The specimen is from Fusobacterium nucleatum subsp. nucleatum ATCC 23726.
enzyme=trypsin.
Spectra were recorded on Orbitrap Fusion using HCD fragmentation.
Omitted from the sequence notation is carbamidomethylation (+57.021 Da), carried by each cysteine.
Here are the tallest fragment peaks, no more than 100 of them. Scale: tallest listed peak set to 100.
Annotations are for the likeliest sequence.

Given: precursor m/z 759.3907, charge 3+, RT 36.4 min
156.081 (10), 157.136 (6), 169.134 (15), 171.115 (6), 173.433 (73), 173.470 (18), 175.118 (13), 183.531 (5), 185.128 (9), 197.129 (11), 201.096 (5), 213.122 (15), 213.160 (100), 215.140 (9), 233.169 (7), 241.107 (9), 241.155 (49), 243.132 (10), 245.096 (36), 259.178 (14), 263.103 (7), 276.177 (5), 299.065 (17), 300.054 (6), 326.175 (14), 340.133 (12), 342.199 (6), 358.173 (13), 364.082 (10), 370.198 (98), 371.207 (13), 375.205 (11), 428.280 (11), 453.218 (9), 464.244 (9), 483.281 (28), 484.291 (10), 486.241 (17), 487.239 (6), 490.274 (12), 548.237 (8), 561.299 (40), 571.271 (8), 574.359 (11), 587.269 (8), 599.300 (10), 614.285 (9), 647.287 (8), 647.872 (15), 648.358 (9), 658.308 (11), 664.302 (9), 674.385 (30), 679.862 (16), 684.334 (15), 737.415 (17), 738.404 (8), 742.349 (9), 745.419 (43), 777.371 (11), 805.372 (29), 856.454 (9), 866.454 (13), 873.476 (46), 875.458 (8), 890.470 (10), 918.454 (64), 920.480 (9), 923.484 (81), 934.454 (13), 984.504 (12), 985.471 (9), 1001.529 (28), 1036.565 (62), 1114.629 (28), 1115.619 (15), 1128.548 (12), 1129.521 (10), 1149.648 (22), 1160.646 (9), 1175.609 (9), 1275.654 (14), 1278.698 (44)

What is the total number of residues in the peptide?
20 residues in total.

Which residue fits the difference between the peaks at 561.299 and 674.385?
The gap comes to 113.086. The residue that fits is leucine or isoleucine (L/I), residue mass 113.084.

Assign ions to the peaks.
y1 +R at 175.118; y5 at 561.299; y6 +I at 674.385; y7 +A at 745.419; y8 +Q at 873.476; y9 +Q at 1001.529; y10 +L at 1114.629; y12(2+) +PM(+15.99) at 679.862; b5 at 587.269; b6 +A at 658.308; b7 +F at 805.372; b8 +I at 918.454; y8-NH3 at 856.454; y9-NH3 at 984.504; internal PM(+15.99)LQ at 486.241

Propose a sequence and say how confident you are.
KEDVDAFIPM(+15.99)LQQAIASVER, firm

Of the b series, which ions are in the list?
b5, b6, b7 and b8.

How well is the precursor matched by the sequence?
The deviation from the calculated m/z of 759.3912 is -0.7 ppm.

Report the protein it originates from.
DUF1858 domain-containing protein (HMPREF0397_1696, D5RER1), residues 55 to 74.